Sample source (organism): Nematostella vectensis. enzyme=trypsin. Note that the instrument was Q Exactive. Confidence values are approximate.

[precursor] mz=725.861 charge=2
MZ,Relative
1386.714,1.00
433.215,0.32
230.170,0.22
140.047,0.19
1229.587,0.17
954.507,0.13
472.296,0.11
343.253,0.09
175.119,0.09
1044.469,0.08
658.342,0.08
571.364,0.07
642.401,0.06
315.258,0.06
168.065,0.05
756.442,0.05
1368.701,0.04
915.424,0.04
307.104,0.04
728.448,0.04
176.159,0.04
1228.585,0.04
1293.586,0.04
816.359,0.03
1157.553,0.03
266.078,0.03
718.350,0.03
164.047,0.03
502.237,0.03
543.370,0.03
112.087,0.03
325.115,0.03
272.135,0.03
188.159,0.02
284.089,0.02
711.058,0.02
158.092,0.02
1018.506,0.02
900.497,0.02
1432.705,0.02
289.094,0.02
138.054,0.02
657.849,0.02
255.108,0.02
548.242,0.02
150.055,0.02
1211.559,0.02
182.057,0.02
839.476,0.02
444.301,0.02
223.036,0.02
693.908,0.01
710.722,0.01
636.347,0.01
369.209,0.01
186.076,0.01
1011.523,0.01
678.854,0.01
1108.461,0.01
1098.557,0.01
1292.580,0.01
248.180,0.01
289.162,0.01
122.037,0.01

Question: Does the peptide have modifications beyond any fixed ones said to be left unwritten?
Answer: Yes; a TMT 6/10/11-plex tag on the N-terminus and oxidation on M6.

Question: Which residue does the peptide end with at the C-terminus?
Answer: R (arginine).

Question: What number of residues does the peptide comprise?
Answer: 11 amino acid residues.

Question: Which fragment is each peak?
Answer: y_1 at 175.119, y_2 at 289.162, y_4 at 433.215, y_5 at 548.242, y_10 at 1108.461, b_1 at 343.253, b_2 at 472.296, b_3 at 571.364, b_4 at 642.401, b_5 at 756.442, b_7 at 1018.506, y_1-NH3 at 158.092, y_2-NH3 at 272.135, y_8-CH4SO at 816.359, y_9-CH4SO at 915.424, y_10-CH4SO at 1044.469, b_6-CH4SO at 839.476, b_7-CH4SO at 954.507, b_8-CH4SO at 1011.523, b_9-CH4SO at 1098.557, a_1 at 315.258, a_2 at 444.301, a_3 at 543.370, a_5 at 728.448, imm. R-NH3 at 112.087, whole tag at 230.170

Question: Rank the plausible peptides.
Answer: (+229.16)-IEVANM(+15.99)DGSNR (0.99)

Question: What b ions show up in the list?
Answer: b1, b2, b3, b4, b5 and b7.

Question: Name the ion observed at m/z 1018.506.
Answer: Peak at m/z 1018.506, assigned b_7: the first 7 residues (IEVANMD), charge 1+.

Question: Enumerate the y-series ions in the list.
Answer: y1, y2, y4, y5 and y10.

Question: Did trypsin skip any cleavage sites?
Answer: Zero.